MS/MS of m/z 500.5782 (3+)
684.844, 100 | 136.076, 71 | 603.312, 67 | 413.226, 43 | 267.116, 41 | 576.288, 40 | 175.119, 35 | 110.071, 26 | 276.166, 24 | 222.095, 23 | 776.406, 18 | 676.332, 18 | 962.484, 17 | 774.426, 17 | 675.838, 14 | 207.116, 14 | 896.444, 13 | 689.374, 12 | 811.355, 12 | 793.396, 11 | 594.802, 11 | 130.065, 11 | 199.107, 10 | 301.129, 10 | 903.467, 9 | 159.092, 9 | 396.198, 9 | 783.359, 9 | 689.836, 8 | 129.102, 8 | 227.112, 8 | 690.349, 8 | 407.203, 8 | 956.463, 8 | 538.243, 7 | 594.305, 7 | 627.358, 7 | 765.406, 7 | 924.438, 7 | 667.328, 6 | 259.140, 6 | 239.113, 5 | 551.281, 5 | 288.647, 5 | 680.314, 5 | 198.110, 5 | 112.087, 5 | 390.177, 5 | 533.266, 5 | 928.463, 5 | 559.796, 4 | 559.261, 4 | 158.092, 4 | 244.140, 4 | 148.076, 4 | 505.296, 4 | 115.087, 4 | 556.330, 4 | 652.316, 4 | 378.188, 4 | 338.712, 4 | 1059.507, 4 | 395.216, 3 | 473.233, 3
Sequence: MYSRWSLYHTR
Confidence in the match: very strong, 99%
Chemical formula: C68H98N20O17S
Intensity explained: 78%
Bond coverage: 10 of 10
Observed mass: 1498.713 Da
Residues whose order the peaks leave open: none
Labelled peaks: 110.071: imm(H) | 112.087: imm(R-NH3) | 136.076: imm(Y) | 158.092: y1-NH3 | 159.092: imm(W) | 175.119: y1 | 198.110: y3-H2O++ | 207.116: y3++ | 239.113: int(HT) | 244.140: int(SR) | 259.140: y2-NH3 | 267.116: a2 | 276.166: y2 | 288.647: y4++ | 301.129: int(YH) | 395.216: y3-H2O | 396.198: y3-NH3 | 407.203: int(YSR) | 413.226: y3 | 473.233: y7-NH3++ | 538.243: b4 | 551.281: y8-NH3++ | 559.261: y4-NH3 | 559.796: y8++ | 576.288: y4 | 594.305: y9-H2O++ | 594.802: y9-NH3++ | 603.312: y9++ | 675.838: y10-H2O++ | 676.332: y10-NH3++ | 684.844: y10++ | 689.374: y5 | 776.406: y6 | 783.359: a6 | 811.355: b6 | 896.444: a7 | 924.438: b7 | 962.484: y7

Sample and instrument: Conditions of this sample: run type: standard. Fragmented using HCD. The sample consists of synthetic peptides.